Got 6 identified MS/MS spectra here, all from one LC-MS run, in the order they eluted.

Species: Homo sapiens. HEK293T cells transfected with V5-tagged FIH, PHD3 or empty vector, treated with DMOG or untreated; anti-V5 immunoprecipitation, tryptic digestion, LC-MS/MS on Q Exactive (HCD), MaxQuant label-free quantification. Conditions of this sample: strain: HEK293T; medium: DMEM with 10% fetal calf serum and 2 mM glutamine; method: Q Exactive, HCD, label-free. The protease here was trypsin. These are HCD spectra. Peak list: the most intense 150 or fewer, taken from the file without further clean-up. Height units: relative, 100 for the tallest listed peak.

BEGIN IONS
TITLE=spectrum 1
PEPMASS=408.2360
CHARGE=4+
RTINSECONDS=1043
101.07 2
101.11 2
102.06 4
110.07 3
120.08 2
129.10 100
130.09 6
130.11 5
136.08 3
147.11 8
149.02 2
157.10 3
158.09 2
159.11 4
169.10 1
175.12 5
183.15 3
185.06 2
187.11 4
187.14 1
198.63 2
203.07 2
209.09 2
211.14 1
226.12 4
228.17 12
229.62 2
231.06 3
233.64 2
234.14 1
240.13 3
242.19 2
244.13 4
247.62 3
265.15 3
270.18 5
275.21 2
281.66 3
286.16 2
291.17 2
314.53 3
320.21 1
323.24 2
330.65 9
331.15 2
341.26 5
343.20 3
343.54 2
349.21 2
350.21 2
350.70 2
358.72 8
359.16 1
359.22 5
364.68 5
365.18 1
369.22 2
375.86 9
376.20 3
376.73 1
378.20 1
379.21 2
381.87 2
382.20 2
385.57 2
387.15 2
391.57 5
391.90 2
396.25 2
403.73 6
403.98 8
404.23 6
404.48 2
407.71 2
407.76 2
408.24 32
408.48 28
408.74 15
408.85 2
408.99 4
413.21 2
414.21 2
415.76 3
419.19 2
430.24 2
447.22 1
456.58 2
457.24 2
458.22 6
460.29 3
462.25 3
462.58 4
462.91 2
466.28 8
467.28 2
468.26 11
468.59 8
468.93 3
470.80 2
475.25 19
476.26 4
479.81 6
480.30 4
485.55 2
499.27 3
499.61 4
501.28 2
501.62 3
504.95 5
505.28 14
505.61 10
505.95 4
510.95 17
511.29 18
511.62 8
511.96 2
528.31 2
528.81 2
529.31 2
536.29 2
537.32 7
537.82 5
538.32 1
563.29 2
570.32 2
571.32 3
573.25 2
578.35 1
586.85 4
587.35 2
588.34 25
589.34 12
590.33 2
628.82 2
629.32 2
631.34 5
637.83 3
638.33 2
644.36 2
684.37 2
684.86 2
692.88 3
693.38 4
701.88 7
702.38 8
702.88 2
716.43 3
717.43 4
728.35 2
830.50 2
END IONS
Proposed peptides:
* VKDDVDKLKEANKK | 0.99
Protein's organism: Homo sapiens
Identified fragments:
* 147.11 = y1
* 275.21 = y2
* 460.29 = y4
* 717.43 = y6
* 830.50 = y7
* 415.76 = y7^2+
* 479.81 = y8^2+
* 320.21 = y8^3+
* 537.32 = y9^2+
* 586.85 = y10^2+
* 391.57 = y10^3+
* 644.36 = y11^2+
* 701.88 = y12^2+
* 468.26 = y12^3+
* 510.95 = y13^3+
* 228.17 = b2
* 343.20 = b3
* 458.22 = b4
* 229.62 = b4^2+
* 129.10 = y1-H2O
* 130.09 = y1-NH3
* 571.32 = y5-H2O
* 286.16 = y5-H2O^2+
* 350.70 = y6-NH3^2+
* 470.80 = y8-H2O^2+
* 528.31 = y9-H2O^2+
* 528.81 = y9-NH3^2+
* 578.35 = y10-NH3^2+
* 692.88 = y12-H2O^2+
* 693.38 = y12-NH3^2+
* 211.14 = b2-NH3
* 403.73 = p-H2O^4+
* 403.98 = p-NH3^4+
* 359.16 = internal-KDD
* 101.11 = immonium K
* 102.06 = immonium E
* 130.11 = y1-H2O 13C
* 391.90 = y10^3+ 13C
* 404.23 = p-NH3^4+ 13C
* 404.48 = p-NH3^4+ 13C2
* 468.59 = y12^3+ 13C
* 468.93 = y12^3+ 13C2
* 480.30 = y8^2+ 13C
* 511.29 = y13^3+ 13C
* 511.62 = y13^3+ 13C2
* 511.96 = y13^3+ 13C3
* 529.31 = y9-NH3^2+ 13C
* 537.82 = y9^2+ 13C
* 538.32 = y9^2+ 13C2
* 587.35 = y10^2+ 13C
* 702.38 = y12^2+ 13C
* 702.88 = y12^2+ 13C2

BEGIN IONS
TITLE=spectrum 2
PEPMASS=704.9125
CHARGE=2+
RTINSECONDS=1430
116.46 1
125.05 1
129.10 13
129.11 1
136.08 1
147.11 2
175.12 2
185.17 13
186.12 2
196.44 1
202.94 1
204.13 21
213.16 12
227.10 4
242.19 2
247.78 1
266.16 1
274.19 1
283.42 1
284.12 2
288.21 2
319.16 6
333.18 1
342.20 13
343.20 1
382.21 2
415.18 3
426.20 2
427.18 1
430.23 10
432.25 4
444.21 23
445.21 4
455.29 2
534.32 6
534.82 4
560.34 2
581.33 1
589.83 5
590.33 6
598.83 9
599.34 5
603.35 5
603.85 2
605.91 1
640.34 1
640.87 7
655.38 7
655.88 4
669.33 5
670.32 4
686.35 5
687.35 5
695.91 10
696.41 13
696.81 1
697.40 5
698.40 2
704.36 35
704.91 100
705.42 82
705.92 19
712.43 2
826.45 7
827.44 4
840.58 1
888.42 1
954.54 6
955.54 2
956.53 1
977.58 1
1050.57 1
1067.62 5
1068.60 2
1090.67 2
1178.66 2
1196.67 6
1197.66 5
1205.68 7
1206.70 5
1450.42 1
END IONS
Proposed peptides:
* VLELKEHKLDGK | 0.99
Protein's organism: Homo sapiens
Identified fragments:
* 147.11 = y1
* 204.13 = y2
* 319.16 = y3
* 432.25 = y4
* 560.34 = y5
* 826.45 = y7
* 954.54 = y8
* 1067.62 = y9
* 534.32 = y9^2+
* 1196.67 = y10
* 598.83 = y10^2+
* 655.38 = y11^2+
* 213.16 = b2
* 342.20 = b3
* 455.29 = b4
* 712.43 = b6
* 977.58 = b8
* 1090.67 = b9
* 1205.68 = b10
* 603.35 = b10^2+
* 129.10 = y1-H2O
* 186.12 = y2-H2O
* 1178.66 = y10-H2O
* 589.83 = y10-H2O^2+
* 590.33 = y10-NH3^2+
* 185.17 = a2
* 695.91 = p-H2O^2+
* 696.41 = p-NH3^2+
* 704.91 = p^2+
* 242.19 = internal-LK
* 266.16 = internal-HK
* 343.20 = b3 13C
* 534.82 = y9^2+ 13C
* 599.34 = y10^2+ 13C
* 603.85 = b10^2+ 13C
* 655.88 = y11^2+ 13C
* 705.42 = p^2+ 13C
* 705.92 = p^2+ 13C2
* 827.44 = y7 13C
* 955.54 = y8 13C

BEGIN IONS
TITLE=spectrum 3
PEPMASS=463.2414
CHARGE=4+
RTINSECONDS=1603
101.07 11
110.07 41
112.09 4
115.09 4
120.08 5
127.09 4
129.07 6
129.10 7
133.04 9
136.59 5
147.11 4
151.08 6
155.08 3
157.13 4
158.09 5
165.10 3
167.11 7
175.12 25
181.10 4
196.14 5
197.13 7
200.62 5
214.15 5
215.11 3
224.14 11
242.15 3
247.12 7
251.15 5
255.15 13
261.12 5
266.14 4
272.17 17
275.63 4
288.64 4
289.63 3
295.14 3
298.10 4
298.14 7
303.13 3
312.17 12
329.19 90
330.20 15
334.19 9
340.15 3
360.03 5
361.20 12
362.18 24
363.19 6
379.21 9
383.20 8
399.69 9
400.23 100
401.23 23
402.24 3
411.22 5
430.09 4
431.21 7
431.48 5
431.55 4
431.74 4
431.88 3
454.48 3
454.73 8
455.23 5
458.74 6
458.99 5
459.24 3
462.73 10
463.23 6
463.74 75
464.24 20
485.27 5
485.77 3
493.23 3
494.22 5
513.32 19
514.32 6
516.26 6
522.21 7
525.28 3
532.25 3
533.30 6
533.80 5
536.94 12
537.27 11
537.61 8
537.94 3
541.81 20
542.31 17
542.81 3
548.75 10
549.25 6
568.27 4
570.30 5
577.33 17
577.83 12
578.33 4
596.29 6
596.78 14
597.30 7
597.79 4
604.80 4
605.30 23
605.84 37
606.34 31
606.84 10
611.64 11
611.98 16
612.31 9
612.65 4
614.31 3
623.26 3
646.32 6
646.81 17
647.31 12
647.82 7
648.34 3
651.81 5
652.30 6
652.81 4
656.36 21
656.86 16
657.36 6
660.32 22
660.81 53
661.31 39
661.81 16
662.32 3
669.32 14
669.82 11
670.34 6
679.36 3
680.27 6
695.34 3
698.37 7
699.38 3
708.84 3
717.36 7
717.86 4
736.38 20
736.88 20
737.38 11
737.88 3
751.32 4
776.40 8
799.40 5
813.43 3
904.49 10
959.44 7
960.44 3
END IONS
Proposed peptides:
* QLHC(+57.02)TGALRDGQLAGPR | 0.99
Protein's organism: Homo sapiens
Identified fragments:
* 175.12 = y1
* 272.17 = y2
* 136.59 = y2^2+
* 329.19 = y3
* 165.10 = y3^2+
* 400.23 = y4
* 200.62 = y4^2+
* 513.32 = y5
* 813.43 = y8
* 485.27 = y9^2+
* 541.81 = y10^2+
* 577.33 = y11^2+
* 605.84 = y12^2+
* 656.36 = y13^2+
* 736.38 = y14^2+
* 536.94 = y15^3+
* 242.15 = b2
* 379.21 = b3
* 605.30 = b11^2+
* 669.32 = b12^2+
* 158.09 = y1-NH3
* 255.15 = y2-NH3
* 312.17 = y3-NH3
* 383.20 = y4-NH3
* 533.30 = y10-NH3^2+
* 224.14 = b2-H2O
* 361.20 = b3-H2O
* 362.18 = b3-NH3
* 181.10 = b3-H2O^2+
* 522.21 = b4-NH3
* 261.12 = b4-H2O^2+
* 623.26 = b5-NH3
* 340.15 = b6-H2O^2+
* 751.32 = b7-NH3
* 568.27 = b10-NH3^2+
* 596.29 = b11-H2O^2+
* 596.78 = b11-NH3^2+
* 660.32 = b12-H2O^2+
* 660.81 = b12-NH3^2+
* 717.36 = b13-NH3^2+
* 101.07 = a1
* 214.15 = a2
* 458.74 = p-H2O^4+
* 458.99 = p-NH3^4+
* 127.09 = internal-GP-CO
* 129.07 = internal-GA
* 155.08 = internal-GP
* 251.15 = internal-LH
* 298.10 = internal-HC(+57.02)
* 110.07 = immonium H
* 112.09 = immonium R-NH3
* 133.04 = immonium C(cam)
* 330.20 = y3 13C
* 363.19 = b3-NH3 13C
* 401.23 = y4 13C
* 402.24 = y4 13C2
* 485.77 = y9^2+ 13C
* 514.32 = y5 13C
* 537.27 = y15^3+ 13C
* 537.61 = y15^3+ 13C2
* 537.94 = y15^3+ 13C3
* 542.31 = y10^2+ 13C
* 542.81 = y10^2+ 13C2
* 577.83 = y11^2+ 13C
* 578.33 = y11^2+ 13C2
* 606.34 = y12^2+ 13C
* 606.84 = y12^2+ 13C2
* 656.86 = y13^2+ 13C
* 657.36 = y13^2+ 13C2
* 661.31 = b12-NH3^2+ 13C
* 661.81 = b12-NH3^2+ 13C2
* 662.32 = b12-NH3^2+ 13C3
* 669.82 = b12^2+ 13C
* 717.86 = b13-NH3^2+ 13C
* 736.88 = y14^2+ 13C
* 737.38 = y14^2+ 13C2
* 737.88 = y14^2+ 13C3

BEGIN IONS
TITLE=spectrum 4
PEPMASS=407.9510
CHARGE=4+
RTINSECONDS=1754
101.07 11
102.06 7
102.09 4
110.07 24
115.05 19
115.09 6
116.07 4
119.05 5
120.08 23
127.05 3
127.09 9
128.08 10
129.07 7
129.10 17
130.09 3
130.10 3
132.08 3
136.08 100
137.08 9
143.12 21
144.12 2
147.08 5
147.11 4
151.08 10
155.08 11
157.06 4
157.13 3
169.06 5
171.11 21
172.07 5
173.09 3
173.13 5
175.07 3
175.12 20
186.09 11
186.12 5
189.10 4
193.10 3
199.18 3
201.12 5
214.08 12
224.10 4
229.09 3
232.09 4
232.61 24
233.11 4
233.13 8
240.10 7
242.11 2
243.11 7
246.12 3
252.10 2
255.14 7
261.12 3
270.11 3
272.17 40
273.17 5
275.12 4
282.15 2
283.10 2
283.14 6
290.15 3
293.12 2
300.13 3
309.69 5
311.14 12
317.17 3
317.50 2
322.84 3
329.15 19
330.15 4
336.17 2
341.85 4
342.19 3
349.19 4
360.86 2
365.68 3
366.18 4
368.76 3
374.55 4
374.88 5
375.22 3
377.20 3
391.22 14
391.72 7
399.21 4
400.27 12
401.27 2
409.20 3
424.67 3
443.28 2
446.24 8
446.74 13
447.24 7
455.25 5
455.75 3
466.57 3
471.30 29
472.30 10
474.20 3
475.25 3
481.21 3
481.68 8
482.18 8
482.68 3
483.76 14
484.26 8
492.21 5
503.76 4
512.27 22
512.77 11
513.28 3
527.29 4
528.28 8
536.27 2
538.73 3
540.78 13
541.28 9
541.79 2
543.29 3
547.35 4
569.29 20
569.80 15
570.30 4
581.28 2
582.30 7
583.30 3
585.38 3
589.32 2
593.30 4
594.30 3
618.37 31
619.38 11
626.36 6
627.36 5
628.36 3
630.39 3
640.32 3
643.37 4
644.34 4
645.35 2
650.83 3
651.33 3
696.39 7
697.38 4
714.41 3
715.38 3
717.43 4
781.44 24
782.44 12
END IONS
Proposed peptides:
* SSGPYGGGGQYFAKPR | 0.99
Protein's organism: Homo sapiens
Identified fragments:
* 175.12 = y1
* 272.17 = y2
* 400.27 = y3
* 471.30 = y4
* 618.37 = y5
* 309.69 = y5^2+
* 781.44 = y6
* 391.22 = y6^2+
* 455.25 = y7^2+
* 483.76 = y8^2+
* 322.84 = y8^3+
* 512.27 = y9^2+
* 341.85 = y9^3+
* 540.78 = y10^2+
* 360.86 = y10^3+
* 569.29 = y11^2+
* 650.83 = y12^2+
* 466.57 = y13^3+
* 175.07 = b2
* 232.09 = b3
* 329.15 = b4
* 492.21 = b5
* 255.14 = y2-NH3
* 446.74 = y7-NH3^2+
* 503.76 = y9-NH3^2+
* 157.06 = b2-H2O
* 214.08 = b3-H2O
* 311.14 = b4-H2O
* 474.20 = b5-H2O
* 147.08 = a2
* 115.05 = internal-GG
* 127.09 = internal-GP-CO
* 155.08 = internal-GP
* 172.07 = internal-GGG
* 186.09 = internal-GQ
* 224.10 = internal-SGP-H2O
* 229.09 = internal-GGGG
* 242.11 = internal-SGP
* 243.11 = internal-GGQ
* 261.12 = internal-PY
* 300.13 = internal-GGGQ
* 101.07 = immonium Q
* 120.08 = immonium F
* 136.08 = immonium Y
* 137.08 = immonium Y 13C
* 273.17 = y2 13C
* 330.15 = b4 13C
* 342.19 = y9^3+ 13C
* 391.72 = y6^2+ 13C
* 401.27 = y3 13C
* 447.24 = y7-NH3^2+ 13C
* 455.75 = y7^2+ 13C
* 484.26 = y8^2+ 13C
* 512.77 = y9^2+ 13C
* 513.28 = y9^2+ 13C2
* 541.28 = y10^2+ 13C
* 541.79 = y10^2+ 13C2
* 569.80 = y11^2+ 13C
* 570.30 = y11^2+ 13C2
* 619.38 = y5 13C
* 651.33 = y12^2+ 13C
* 782.44 = y6 13C

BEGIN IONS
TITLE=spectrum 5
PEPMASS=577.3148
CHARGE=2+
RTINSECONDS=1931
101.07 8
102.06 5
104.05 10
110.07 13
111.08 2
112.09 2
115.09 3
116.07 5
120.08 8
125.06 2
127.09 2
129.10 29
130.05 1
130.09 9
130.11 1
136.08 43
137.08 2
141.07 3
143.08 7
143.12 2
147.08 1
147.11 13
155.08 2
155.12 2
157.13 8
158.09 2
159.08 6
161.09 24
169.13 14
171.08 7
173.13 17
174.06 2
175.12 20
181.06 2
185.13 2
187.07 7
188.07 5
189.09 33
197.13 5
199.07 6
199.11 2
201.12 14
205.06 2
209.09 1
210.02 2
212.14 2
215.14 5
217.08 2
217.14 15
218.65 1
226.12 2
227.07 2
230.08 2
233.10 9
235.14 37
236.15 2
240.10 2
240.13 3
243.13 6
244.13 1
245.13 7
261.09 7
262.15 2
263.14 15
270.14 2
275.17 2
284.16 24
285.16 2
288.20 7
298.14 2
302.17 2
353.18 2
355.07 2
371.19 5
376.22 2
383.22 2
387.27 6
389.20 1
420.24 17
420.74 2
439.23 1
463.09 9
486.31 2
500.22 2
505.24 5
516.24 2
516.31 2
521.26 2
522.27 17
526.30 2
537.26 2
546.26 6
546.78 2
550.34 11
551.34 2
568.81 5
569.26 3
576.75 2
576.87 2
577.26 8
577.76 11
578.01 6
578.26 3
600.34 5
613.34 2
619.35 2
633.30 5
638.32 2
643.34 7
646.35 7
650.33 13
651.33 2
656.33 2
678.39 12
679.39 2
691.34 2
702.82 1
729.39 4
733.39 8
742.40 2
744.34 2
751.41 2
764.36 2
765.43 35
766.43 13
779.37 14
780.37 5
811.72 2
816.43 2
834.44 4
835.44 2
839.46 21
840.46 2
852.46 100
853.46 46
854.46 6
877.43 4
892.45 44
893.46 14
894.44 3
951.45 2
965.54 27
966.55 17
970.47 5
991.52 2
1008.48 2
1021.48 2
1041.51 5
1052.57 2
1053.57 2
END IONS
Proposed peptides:
* TSISSQYVIR | 0.99
Protein's organism: Homo sapiens
Identified fragments:
* 175.12 = y1
* 288.20 = y2
* 387.27 = y3
* 550.34 = y4
* 678.39 = y5
* 765.43 = y6
* 383.22 = y6^2+
* 852.46 = y7
* 965.54 = y8
* 1052.57 = y9
* 189.09 = b2
* 302.17 = b3
* 389.20 = b4
* 158.09 = y1-NH3
* 834.44 = y7-H2O
* 171.08 = b2-H2O
* 284.16 = b3-H2O
* 371.19 = b4-H2O
* 161.09 = a2
* 376.22 = internal-YVI
* 101.07 = immonium Q
* 112.09 = immonium R-NH3
* 136.08 = immonium Y
* 137.08 = immonium Y 13C
* 285.16 = b3-H2O 13C
* 551.34 = y4 13C
* 679.39 = y5 13C
* 766.43 = y6 13C
* 835.44 = y7-H2O 13C
* 853.46 = y7 13C
* 854.46 = y7 13C2
* 966.55 = y8 13C
* 1053.57 = y9 13C

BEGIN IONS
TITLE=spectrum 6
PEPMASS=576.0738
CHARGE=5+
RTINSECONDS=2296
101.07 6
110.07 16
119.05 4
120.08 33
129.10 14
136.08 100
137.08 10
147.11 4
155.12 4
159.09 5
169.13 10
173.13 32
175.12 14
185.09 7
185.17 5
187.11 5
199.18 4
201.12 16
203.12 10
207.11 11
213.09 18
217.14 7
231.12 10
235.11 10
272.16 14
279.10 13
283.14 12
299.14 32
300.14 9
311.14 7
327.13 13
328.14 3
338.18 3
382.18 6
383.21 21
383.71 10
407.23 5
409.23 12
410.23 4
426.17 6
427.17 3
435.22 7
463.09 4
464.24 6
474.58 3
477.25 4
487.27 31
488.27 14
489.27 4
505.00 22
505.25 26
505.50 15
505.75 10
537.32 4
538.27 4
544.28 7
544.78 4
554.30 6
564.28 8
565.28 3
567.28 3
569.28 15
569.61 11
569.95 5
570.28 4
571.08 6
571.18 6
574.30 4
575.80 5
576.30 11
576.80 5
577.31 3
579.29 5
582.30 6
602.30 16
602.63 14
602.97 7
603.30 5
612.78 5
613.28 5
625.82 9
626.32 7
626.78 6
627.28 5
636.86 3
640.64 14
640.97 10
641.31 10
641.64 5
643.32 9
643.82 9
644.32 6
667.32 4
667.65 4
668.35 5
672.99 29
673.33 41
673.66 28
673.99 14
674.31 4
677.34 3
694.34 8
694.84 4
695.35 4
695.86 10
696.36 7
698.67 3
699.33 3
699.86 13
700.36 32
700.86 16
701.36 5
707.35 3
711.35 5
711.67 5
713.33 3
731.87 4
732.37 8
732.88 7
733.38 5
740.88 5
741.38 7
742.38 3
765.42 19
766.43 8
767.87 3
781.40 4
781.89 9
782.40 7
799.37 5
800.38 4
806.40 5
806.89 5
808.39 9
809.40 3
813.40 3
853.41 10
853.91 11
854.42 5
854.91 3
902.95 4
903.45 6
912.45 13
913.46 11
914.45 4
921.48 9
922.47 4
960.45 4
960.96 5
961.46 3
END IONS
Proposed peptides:
* TVAYFYDPDVGNFHYGAGHPMKPHR | 0.99
Protein's organism: Homo sapiens
Identified fragments:
* 175.12 = y1
* 409.23 = y3
* 537.32 = y4
* 765.42 = y6
* 383.21 = y6^2+
* 544.28 = y10^2+
* 625.82 = y11^2+
* 694.34 = y12^2+
* 767.87 = y13^2+
* 853.41 = y15^2+
* 569.28 = y15^3+
* 902.95 = y16^2+
* 602.30 = y16^3+
* 960.45 = y17^2+
* 640.64 = y17^3+
* 672.99 = y18^3+
* 201.12 = b2
* 272.16 = b3
* 435.22 = b4
* 582.30 = b5
* 564.28 = b5-H2O
* 173.13 = a2
* 407.23 = a4
* 554.30 = a5
* 185.09 = internal-DP-CO
* 207.11 = internal-AY-CO
* 213.09 = internal-DP
* 235.11 = internal-AY
* 279.10 = internal-YD
* 283.14 = internal-YF-CO
* 311.14 = internal-YF
* 382.18 = internal-AYF
* 426.17 = internal-FYD
* 110.07 = immonium H
* 120.08 = immonium F
* 136.08 = immonium Y
* 137.08 = immonium Y 13C
* 383.71 = y6^2+ 13C
* 410.23 = y3 13C
* 544.78 = y10^2+ 13C
* 565.28 = b5-H2O 13C
* 569.61 = y15^3+ 13C
* 569.95 = y15^3+ 13C2
* 570.28 = y15^3+ 13C3
* 602.63 = y16^3+ 13C
* 602.97 = y16^3+ 13C2
* 603.30 = y16^3+ 13C3
* 626.32 = y11^2+ 13C
* 640.97 = y17^3+ 13C
* 641.31 = y17^3+ 13C2
* 641.64 = y17^3+ 13C3
* 673.33 = y18^3+ 13C
* 673.66 = y18^3+ 13C2
* 673.99 = y18^3+ 13C3
* 694.84 = y12^2+ 13C
* 695.35 = y12^2+ 13C2
* 766.43 = y6 13C
* 853.91 = y15^2+ 13C
* 854.42 = y15^2+ 13C2
* 854.91 = y15^2+ 13C3
* 903.45 = y16^2+ 13C